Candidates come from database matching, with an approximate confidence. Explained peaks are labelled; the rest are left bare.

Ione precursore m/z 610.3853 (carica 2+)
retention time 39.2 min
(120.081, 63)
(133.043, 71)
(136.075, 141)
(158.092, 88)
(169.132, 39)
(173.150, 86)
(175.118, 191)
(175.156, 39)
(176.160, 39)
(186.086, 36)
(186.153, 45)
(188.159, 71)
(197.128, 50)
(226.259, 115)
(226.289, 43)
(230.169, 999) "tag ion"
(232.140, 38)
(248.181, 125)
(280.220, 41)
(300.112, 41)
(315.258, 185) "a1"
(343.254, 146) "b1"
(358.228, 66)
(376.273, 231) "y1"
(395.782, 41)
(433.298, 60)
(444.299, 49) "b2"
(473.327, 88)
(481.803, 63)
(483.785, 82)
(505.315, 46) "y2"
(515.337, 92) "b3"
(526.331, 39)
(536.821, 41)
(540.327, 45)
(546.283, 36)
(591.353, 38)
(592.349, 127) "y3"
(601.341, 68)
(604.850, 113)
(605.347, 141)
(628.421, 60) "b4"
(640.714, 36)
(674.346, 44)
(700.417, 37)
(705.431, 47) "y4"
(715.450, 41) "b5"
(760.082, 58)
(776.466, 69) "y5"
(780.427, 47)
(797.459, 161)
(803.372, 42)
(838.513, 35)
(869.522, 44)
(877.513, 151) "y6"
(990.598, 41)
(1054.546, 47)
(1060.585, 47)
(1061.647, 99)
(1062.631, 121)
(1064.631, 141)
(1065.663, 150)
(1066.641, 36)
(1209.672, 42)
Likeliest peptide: [TMT6plex]-ITALSEK[TMT6plex] - 99%
Molecular formula: C49[13C]8H100N10[15N]2O16 | Calculated mass: 1218.7589 Da | Precursor mass error: -2.4 ppm | Backbone bonds with an ion: 6 of 6 | From protein: PHD finger protein 21A (PHF21A, Q96BD5) | Protein positions: 44-50 | Taxon: Homo sapiens | Measured neutral mass: 1218.756 Da

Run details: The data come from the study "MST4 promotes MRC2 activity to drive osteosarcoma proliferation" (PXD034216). Sample from Homo sapiens. Recorded for this sample: strain: SaOS-2; material: osteosarcoma cells; tmt mix: MST4 overexpression and empty vector control, three replicates each. Proteins were cut into peptides with trypsin. Run on Orbitrap Fusion, fragmented with HCD.